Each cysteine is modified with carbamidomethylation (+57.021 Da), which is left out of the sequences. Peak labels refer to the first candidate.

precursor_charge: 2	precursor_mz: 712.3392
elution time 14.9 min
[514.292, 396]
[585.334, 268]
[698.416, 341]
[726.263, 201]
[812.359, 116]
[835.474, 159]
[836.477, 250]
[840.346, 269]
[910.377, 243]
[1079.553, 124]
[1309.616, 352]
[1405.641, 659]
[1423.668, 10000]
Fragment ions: [(514.292, "y4"), (585.334, "y5 +A"), (698.416, "y6 +L"), (835.474, "y7 +H"), (1079.553, "y9 +DE"), (1309.616, "y11 +TE"), (726.263, "b6"), (910.377, "b8 +LA"), (1423.668, "prec")]
Likeliest peptide: NTEDEHLAPLER (high)
Elemental formula: C59H94N18O23
Error: -7.1 ppm
Explained intensity: 90%
Bond coverage: 6 of 11
Source protein: Rab-GAP TBC domain-containing protein (PDIGIT_LOCUS14300, A0A9W4USN5)
Residues: 886-897
Species: Periconia digitata
Observed mass: 1422.664 Da
Residues the ladder does not order: T2-E3, D4-E5, P9-R12

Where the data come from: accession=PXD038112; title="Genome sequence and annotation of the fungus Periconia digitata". Source species: Periconia digitata. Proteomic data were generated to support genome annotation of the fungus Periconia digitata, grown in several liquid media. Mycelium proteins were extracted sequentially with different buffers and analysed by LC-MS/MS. Sample details: strain: Y3 (CNCM I-4278); material: mycelium. Proteins were proteolysed with trypsin. These spectra were measured on timsTOF Pro.